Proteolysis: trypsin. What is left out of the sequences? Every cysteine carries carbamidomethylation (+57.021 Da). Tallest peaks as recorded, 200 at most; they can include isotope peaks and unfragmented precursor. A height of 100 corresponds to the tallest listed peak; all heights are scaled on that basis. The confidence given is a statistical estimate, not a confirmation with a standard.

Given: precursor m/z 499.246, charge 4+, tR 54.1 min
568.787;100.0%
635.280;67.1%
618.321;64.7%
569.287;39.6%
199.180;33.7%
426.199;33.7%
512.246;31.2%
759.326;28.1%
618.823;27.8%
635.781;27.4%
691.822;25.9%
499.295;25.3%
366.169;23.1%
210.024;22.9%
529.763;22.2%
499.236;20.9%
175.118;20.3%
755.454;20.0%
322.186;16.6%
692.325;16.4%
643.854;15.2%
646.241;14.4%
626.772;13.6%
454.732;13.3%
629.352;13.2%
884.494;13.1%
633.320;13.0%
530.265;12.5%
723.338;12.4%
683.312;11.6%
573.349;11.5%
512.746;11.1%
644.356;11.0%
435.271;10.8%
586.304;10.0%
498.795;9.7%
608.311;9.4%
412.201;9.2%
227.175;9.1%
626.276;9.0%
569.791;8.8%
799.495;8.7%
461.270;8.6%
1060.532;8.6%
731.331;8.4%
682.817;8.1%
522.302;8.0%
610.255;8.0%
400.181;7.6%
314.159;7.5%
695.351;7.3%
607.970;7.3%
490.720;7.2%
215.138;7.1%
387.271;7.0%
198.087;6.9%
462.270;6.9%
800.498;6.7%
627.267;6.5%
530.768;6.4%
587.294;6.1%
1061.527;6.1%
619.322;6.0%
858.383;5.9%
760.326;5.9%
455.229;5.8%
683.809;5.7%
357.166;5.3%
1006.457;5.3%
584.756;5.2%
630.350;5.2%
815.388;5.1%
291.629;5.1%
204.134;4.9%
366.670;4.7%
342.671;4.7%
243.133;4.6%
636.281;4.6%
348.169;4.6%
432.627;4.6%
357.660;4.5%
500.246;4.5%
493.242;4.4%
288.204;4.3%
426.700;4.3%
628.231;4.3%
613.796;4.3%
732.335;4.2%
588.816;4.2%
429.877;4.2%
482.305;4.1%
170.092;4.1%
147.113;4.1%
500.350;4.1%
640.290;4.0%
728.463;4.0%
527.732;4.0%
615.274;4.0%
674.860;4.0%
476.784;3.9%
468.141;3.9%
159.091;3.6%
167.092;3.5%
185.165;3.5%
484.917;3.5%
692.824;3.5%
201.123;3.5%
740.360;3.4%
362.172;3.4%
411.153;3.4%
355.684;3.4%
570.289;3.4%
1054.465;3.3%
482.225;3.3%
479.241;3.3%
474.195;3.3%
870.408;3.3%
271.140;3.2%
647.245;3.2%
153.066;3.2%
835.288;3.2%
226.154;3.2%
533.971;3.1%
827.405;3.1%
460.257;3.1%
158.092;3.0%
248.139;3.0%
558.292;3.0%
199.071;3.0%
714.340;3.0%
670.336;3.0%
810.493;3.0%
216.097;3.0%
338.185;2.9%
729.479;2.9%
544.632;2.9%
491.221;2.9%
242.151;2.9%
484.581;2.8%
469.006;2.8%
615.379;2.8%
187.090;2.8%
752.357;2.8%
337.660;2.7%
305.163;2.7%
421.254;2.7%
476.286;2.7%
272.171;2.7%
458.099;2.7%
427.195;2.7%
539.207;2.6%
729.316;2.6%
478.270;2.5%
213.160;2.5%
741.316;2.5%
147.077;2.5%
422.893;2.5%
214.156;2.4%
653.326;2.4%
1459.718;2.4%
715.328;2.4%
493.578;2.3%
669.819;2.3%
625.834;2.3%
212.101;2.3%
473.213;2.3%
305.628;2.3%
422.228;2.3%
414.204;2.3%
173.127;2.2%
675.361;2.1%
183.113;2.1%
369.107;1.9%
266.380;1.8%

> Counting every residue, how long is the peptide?
Length: 17 residues.

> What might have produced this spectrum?
GDDRDSLVIDRDDTVFR - 0.99

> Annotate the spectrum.
175.118 y1; 322.186 y2; 421.254 y3; 522.302 y4; 752.357 y6; 454.732 y7(2+); 512.246 y8(2+); 568.787 y9(2+); 618.321 y10(2+); 674.860 y11(2+); 607.970 y15(3+); 646.241 b6; 759.326 b7; 158.092 y1-NH3; 305.163 y2-NH3; 1006.457 y8-NH3; 628.231 b6-H2O; 741.316 b7-H2O; 731.331 a7; 474.195 internal-DRDS; 500.246 internal-IDRD; 512.746 y8(2+) iso1; 569.287 y9(2+) iso1; 569.791 y9(2+) iso2; 570.289 y9(2+) iso3; 618.823 y10(2+) iso1; 619.322 y10(2+) iso2; 647.245 b6 iso1; 675.361 y11(2+) iso1; 732.335 a7 iso1; 760.326 b7 iso1

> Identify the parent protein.
Uncharacterized protein F8M21_160 (F8M21_160, Q9LXF5), residues 37 to 53 (not unique: other genes encoding it, 2).

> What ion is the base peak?
Peak at m/z 568.787, assigned y9(2+): the last 9 residues (IDRDDTVFR), charge 2+.

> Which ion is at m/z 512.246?
m/z 512.246, ion y8(2+), the last 8 residues (DRDDTVFR), charge 2+.

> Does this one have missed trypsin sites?
2 missed, following R4 and R11.